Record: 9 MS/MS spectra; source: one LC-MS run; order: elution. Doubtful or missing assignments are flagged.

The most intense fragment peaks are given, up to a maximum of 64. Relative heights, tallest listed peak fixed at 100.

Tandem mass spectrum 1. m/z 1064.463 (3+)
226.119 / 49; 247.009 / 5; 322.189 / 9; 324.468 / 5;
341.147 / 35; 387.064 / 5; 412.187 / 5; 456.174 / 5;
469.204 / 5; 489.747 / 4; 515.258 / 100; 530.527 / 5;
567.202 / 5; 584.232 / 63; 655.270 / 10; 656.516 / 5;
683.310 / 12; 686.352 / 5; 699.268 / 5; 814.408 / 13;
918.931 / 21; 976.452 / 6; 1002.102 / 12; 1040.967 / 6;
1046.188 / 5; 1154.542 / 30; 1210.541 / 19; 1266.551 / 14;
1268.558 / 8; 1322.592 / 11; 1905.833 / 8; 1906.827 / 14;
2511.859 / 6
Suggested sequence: ADPQDGADPQDGADPQDRADPQDLADPQDR picked at isotope +2
Estimated confidence: 0.90
Other possibilities: none close
Source protein: Germ cell nuclear acidic protein (Gcna, A0A1D9BZF0)
Observed mass: 3190.367 Da (M+2 peak)
Identified fragments: 226.119 is int(PQ) | 341.147 is int(DPQ) | 412.187 is b4 | 456.174 is int(DPQD) | 469.204 is int(PQDGA) | 515.258 is y4 | 567.202 is b6-17 | 584.232 is b6 | 655.270 is b7 | 683.310 is y6-18 | 814.408 is y7 | 918.931 is y16^2 | 976.452 is y17^2 | 1154.542 is y10 | 1210.541 is y22^2 | 1322.592 is y12-18

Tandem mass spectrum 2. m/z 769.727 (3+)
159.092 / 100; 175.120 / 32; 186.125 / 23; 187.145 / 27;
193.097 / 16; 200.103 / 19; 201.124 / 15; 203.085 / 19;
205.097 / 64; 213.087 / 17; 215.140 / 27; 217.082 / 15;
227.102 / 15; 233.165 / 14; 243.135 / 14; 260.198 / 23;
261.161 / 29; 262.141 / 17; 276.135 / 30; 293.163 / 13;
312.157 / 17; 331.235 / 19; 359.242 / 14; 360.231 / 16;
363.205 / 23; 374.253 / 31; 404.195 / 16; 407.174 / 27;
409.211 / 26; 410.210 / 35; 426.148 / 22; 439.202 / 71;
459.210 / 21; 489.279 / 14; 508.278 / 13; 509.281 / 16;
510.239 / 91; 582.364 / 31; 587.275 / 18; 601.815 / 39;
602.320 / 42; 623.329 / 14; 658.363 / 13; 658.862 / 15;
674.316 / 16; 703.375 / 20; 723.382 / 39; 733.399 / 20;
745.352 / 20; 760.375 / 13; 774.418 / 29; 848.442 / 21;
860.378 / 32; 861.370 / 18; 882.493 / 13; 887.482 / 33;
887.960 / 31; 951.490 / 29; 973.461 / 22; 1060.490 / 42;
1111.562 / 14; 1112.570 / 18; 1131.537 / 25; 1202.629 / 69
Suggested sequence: FGAQQDTIEIPEKDLMDKAR picked at isotope +2
Estimated confidence: 0.99
Other possibilities: none close
Source protein: DNA replication licensing factor MCM2 (Mcm2, P97310)
Observed mass: 2306.159 Da (M+2 peak)
Identified fragments: 175.120 is y1 | 205.097 is b2 | 276.135 is b3 | 374.253 is y3 | 404.195 is b4 | 459.210 is int(DTIE) | 489.279 is y4 | 601.815 is y10^2 | 602.320 is y10^2 isotope | 658.363 is y11^2 | 658.862 is y11^2 isotope | 733.399 is y6 | 848.442 is y7 | 951.490 is y16^2 | 1202.629 is y10

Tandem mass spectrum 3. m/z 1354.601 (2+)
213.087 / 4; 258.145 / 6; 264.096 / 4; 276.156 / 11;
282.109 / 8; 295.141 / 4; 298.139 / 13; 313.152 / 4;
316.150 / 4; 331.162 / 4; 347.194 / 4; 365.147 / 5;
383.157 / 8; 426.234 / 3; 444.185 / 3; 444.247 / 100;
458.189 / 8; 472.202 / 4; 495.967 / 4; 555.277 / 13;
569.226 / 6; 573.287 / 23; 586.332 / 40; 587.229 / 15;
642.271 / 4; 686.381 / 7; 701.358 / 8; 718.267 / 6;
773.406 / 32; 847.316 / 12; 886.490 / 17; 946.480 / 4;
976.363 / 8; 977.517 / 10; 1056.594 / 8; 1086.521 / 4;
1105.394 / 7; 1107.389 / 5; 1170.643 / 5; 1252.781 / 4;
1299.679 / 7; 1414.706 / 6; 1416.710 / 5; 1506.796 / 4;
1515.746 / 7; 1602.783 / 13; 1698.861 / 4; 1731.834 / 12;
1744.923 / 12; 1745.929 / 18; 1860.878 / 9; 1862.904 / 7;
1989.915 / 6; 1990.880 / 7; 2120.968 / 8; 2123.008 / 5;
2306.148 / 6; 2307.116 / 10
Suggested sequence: DPSTGEMEEESTDENGLLSLEPAEK picked at isotope +1
Estimated confidence: 0.99
Other possibilities: none close
Source protein: Cell surface glycoprotein MUC18 (Mcam, Q8R2Y2)
Observed mass: 2707.187 Da (M+1 peak)
Identified fragments: 213.087 is b2 | 258.145 is y2-18 | 276.156 is y2 | 282.109 is b3-18 | 298.139 is int(EPA) | 347.194 is y3 | 383.157 is b4-18 | 426.234 is y4-18 | 444.247 is y4 | 458.189 is b5 | 472.202 is int(PSTGE) | 555.277 is y5-18 | 569.226 is b6-18 | 573.287 is y5 | 587.229 is b6 | 686.381 is y6 | 718.267 is b7 | 773.406 is y7 | 847.316 is b8 | 886.490 is y8 | 976.363 is b9 | 1056.594 is y10 | 1105.394 is b10 | 1170.643 is y11 | 1299.679 is y12 | 1414.706 is y13 | 1515.746 is y14 | 1602.783 is y15 | 1731.834 is y16 | 1860.878 is y17 | 1989.915 is y18 | 2120.968 is y19

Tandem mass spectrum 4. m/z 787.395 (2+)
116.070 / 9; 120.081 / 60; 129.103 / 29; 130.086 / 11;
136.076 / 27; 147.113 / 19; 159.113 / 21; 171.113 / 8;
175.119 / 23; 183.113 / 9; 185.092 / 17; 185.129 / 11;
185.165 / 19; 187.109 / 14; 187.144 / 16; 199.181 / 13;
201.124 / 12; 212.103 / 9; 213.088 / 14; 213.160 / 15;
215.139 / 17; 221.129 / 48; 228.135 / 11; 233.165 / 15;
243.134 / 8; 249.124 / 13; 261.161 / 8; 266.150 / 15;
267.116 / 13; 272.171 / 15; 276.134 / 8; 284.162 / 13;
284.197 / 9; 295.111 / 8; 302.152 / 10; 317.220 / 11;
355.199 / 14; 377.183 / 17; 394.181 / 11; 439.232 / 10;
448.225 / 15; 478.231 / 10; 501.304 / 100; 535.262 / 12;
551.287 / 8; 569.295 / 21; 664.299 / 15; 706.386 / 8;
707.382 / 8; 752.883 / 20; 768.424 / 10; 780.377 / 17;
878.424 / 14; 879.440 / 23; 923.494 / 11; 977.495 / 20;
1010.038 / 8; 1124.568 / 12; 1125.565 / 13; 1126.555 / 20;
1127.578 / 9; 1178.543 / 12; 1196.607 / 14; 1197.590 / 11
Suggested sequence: TFQAFVTIADAEMK picked at isotope +2
Estimated confidence: 0.99
Other possibilities: none close
Source protein: Spermatogenesis-associated protein 22 (Spata22, Q5SV06)
Observed mass: 1572.775 Da (M+2 peak)
Identified fragments: 120.081 is immonium F | 129.103 is y1-18 | 130.086 is y1-17 | 147.113 is y1 | 221.129 is a2 | 249.124 is b2 | 377.183 is b3 | 448.225 is b4 | 478.231 is y4 | 664.299 is y6 | 878.424 is y8 | 977.495 is y9 | 1124.568 is y10 | 1125.565 is y10 isotope

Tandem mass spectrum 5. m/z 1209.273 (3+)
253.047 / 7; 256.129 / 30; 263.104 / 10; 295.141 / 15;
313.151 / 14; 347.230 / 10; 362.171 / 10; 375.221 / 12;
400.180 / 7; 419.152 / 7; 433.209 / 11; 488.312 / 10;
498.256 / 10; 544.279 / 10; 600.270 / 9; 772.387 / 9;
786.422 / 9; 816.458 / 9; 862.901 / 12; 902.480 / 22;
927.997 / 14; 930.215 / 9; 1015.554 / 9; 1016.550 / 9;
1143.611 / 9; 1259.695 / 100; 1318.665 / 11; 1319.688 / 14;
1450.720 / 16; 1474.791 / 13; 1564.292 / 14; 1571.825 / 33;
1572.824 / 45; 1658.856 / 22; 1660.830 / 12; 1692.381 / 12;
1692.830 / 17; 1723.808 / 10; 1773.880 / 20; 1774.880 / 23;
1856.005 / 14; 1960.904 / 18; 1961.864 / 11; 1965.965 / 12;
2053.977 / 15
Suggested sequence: LEPASPSSSVHSEASLLSADSPSQPFIGEEVLEVK picked at isotope +2
Estimated confidence: 0.90
Other possibilities: none close
Source protein: Cyclic AMP-dependent transcription factor ATF-6 beta (Atf6b, O35451)
Observed mass: 3624.797 Da (M+2 peak)
Identified fragments: 256.129 is int(PAS) | 295.141 is int(PSQ-18) | 313.151 is int(PSQ) | 375.221 is y3 | 400.180 is int(SPSQ) | 488.312 is y4 | 498.256 is b5 | 786.422 is y14^2 | 902.480 is y8 | 1015.554 is y9 | 1016.550 is y9 isotope | 1259.695 is y11 | 1474.791 is y13 | 1571.825 is y14 | 1572.824 is y14 isotope | 1658.856 is y15 | 1692.830 is b17 | 1773.880 is y16 | 1774.880 is y16 isotope | 1965.965 is b20

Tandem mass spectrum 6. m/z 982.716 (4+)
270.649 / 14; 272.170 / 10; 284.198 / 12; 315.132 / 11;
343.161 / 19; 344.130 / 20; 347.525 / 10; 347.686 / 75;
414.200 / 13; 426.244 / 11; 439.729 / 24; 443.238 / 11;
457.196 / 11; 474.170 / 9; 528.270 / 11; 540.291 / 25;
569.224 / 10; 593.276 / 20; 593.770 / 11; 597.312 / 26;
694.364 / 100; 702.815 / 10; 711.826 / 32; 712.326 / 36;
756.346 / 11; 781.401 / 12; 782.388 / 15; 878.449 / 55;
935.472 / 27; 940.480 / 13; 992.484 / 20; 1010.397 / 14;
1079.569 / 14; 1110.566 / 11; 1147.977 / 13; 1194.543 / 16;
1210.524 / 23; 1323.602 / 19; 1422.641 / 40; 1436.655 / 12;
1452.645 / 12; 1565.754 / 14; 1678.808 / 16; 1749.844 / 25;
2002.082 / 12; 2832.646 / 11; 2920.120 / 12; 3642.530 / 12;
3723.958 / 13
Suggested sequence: NDINEAVALLTNERPGLDYGGYEPMDSGGPSPGPGGGPR picked at isotope +1
Estimated confidence: 0.85
Other possibilities: NDINEAVALLTN[+0.9840]ERPGLDYGGYEPMDSGGPSPGPGGGPR, probability 0.05
Deamidation and a 13C precursor both add about 1 Da.
Source protein: Ubiquitin carboxyl-terminal hydrolase 24 (Usp24, B1AY13)
Observed mass: 3926.835 Da (M+1 peak)
Identified fragments for the leading candidate: 270.649 is y6^2 | 272.170 is y2 | 284.198 is int(VAL) | 315.132 is int(NEA) | 343.161 is b3 | 344.130 is int(PMD) | 347.686 is y8^2 | 414.200 is int(NEAV) | 439.729 is y10^2 | 443.238 is y5 | 457.196 is b4 | 540.291 is y6 | 569.224 is b5-17 | 597.312 is y7 | 694.364 is y8 | 702.815 is y16-18^2 | 711.826 is y16^2 | 712.326 is y16^2 isotope | 756.346 is b7 | 781.401 is y9 | 878.449 is y10 | 935.472 is y11 | 940.480 is b9 | 992.484 is y12 | 1194.543 is y14 | 1422.641 is y16

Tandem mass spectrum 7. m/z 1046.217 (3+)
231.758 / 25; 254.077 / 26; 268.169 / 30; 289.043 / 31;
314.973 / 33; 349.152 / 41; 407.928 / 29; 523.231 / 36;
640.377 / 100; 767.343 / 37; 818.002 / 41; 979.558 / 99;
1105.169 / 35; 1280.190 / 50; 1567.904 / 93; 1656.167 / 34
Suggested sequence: NSFNNPAYYVLEGVPHQLLPLEPPSLAR picked at isotope +1
Estimated confidence: 0.55
Other possibilities: none of these, probability 0.45
Observed mass: 3135.629 Da (M+1 peak)
Identified fragments: 349.152 is b3 | 640.377 is y6 | 979.558 is y9 | 1280.190 is y23^2 | 1567.904 is y14

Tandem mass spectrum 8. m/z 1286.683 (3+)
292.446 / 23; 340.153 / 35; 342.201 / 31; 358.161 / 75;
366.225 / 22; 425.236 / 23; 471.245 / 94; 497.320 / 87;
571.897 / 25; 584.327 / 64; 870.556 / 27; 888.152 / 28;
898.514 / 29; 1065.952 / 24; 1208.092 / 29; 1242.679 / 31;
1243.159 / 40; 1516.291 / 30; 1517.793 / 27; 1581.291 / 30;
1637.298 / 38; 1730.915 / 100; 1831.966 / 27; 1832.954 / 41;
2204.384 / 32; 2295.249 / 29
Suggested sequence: ELDILLQDTTTEPLSLLETPQETTLYTNSVPKPR picked at isotope +2
Estimated confidence: 0.90
Other possibilities: none close
Source protein: Charged multivesicular body protein 7 (Chmp7, Q8R1T1)
Observed mass: 3857.027 Da (M+2 peak)
Identified fragments: 340.153 is b3-18 | 342.201 is int(LDI) | 358.161 is b3 | 471.245 is b4 | 497.320 is y4 | 584.327 is b5 | 898.514 is y8 | 1242.679 is y22^2 | 1516.291 is y27^2 | 1730.915 is y15 | 1831.966 is y16 | 1832.954 is b33-17^2

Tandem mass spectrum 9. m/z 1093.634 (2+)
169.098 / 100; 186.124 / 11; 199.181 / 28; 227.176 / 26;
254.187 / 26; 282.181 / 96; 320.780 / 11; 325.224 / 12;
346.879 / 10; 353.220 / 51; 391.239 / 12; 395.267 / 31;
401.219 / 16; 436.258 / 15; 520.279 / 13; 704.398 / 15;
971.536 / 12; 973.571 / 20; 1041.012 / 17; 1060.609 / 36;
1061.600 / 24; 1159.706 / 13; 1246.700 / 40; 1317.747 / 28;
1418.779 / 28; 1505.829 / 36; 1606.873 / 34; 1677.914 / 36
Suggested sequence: IIPAIATSTAAVSGLVALEM[+15.9949]IK picked at isotope +1
Estimated confidence: 0.90
Other possibilities: none close
Source protein: Ubiquitin-like modifier-activating enzyme 6 (Uba6, Q8C7R4)
Observed mass: 2185.253 Da (M+1 peak)
Identified fragments: 199.181 is a2 | 227.176 is b2 | 282.181 is int(IPA) | 353.220 is int(PAIA) | 395.267 is b4 | 971.536 is y20-17^2 | 1246.700 is y12 | 1317.747 is y13 | 1505.829 is y15 | 1606.873 is y16 | 1677.914 is y17

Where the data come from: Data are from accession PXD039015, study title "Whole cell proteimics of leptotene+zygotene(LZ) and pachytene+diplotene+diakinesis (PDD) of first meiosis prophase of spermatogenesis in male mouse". The analysed material came from Mus musculus. Digestion was done with trypsin. MS/MS on Q Exactive Plus, fragmentation by HCD.